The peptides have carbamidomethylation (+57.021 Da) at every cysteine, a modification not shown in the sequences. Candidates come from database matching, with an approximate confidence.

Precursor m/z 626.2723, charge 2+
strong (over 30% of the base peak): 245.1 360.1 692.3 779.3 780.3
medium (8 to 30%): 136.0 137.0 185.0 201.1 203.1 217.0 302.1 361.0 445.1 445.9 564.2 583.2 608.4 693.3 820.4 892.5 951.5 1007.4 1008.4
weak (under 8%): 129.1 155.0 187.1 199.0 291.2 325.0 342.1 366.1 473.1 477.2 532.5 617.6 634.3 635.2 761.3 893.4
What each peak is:
185.0	y1
477.2	y3
564.2	y4
635.2	y5
692.3	y6
779.3	y7
892.5	y8
1007.4	y9
245.1	b2
360.1	b3
473.1	b4
761.3	y7-H2O
342.1	b3-H2O
217.0	a2
445.1	a4
136.0	imm. Y
361.0	b3 iso1
693.3	y6 iso1
780.3	y7 iso1
893.4	y8 iso1
1008.4	y9 iso1
Candidate sequences: {"DEDISGASYER[+10.0083]": "99%"}
Mods: a heavy SILAC label on R11
Elemental formula: C44[13C]6H76N10[15N]4O23
Intensity explained: 72%
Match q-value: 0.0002
Taxon: Saccharomyces cerevisiae
Stretches of unproven order: D1-E2, Y9-E10

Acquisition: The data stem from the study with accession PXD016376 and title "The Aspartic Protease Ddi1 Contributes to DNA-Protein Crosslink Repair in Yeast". The sample material stems from Saccharomyces cerevisiae. Experimental condition: material: chromatin fraction. Enzymatic digestion was performed using trypsin. Fragmentation by HCD; spectra measured on Orbitrap Fusion. MS2 resolution: low (0.5 m/z tolerance).